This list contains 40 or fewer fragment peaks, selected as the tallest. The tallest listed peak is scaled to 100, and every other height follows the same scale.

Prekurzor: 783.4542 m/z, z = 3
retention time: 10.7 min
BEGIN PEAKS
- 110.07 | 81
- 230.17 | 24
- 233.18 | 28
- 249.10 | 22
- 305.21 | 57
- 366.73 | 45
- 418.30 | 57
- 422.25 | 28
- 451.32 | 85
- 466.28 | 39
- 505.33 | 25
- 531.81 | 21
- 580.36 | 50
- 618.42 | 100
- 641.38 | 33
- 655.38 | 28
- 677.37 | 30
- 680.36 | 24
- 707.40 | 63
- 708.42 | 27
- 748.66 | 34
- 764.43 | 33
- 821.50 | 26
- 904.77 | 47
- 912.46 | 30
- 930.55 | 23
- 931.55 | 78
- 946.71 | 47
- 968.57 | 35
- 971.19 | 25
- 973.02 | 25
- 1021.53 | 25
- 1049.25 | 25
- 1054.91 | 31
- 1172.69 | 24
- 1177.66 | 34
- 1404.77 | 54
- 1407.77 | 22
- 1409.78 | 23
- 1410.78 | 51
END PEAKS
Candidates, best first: {"[TMTpro]-ISINQALQHAFIQEK[TMTpro]": 0.99}
Precursor error: -4.3 ppm | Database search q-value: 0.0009 | Protein: Serine/threonine-protein kinase PRP4 homolog (PRP4K, Q13523) | Residues: 992-1006 | Organism: Homo sapiens | Observed mass: 2347.341 Da | Stretches of unproven order: N4-A6, L7-Q8
Peaks accounted for: 110.07 [immonium H], 305.21 [whole tag], 418.30 [b1], 451.32 [y1], 505.33 [b2], 580.36 [y2], 618.42 [b3], 655.38 [b9++], 708.42 [y3], 764.43 [b11++], 821.50 [y4], 931.55 [b6], 968.57 [y5], 1172.69 [b8]

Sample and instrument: Derived from Homo sapiens. Digest: trypsin. For these measurements the instrument was Orbitrap Astral and fragmentation was done by HCD.